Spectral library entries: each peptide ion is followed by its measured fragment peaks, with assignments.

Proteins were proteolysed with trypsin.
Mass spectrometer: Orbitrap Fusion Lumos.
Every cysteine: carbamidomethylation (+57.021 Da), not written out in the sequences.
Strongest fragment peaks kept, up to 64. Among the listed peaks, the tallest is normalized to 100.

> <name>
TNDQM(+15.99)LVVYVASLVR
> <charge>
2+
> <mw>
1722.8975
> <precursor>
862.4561
143.117[7] <int. VA-CO>, 147.112[11], 157.133[6],
159.091[9], 171.112[12] <int. VA>, 173.128[7] <int. SL-CO>,
175.118[39] <y1>, 178.305[7], 183.112[7] <int. SL-H2O>,
183.148[8], 185.128[15], 185.165[6],
187.070[7], 187.144[6], 197.128[9],
201.123[14] <int. SL>, 211.143[6], 215.140[9],
216.097[15] <b2>, 228.135[8], 230.076[6] <int. ND>,
243.133[8], 244.092[10] <int. DQ>, 254.149[10],
261.159[7], 288.118[7], 316.113[7],
325.186[7], 331.123[13] <b3>, 348.151[8],
372.155[7], 391.125[9] <int. DQM(+15.99)>, 441.169[7] <b4-H2O>,
442.155[6] <b4-NH3>, 444.254[11], 459.183[8] <b4>,
474.306[6] <y4>, 541.274[6], 545.341[21] <y5>,
558.296[12], 591.351[12], 606.217[10] <b5>,
644.404[19] <y6>, 671.372[6], 702.271[7] <b6-NH3>,
750.379[7], 807.471[75] <y7>, 818.439[6],
819.455[7], 875.472[27], 876.476[30],
906.537[100] <y8>, 1005.606[85] <y9>, 1022.540[21],
1023.542[43], 1077.588[6], 1118.688[59] <y10>,
1135.636[7], 1136.626[19], 1201.727[30] <y11-CH4SO>,
1265.698[18], 1321.675[7], 1329.786[7] <y12-CH4SO>,
1380.685[13]
END
Estimated confidence: 99%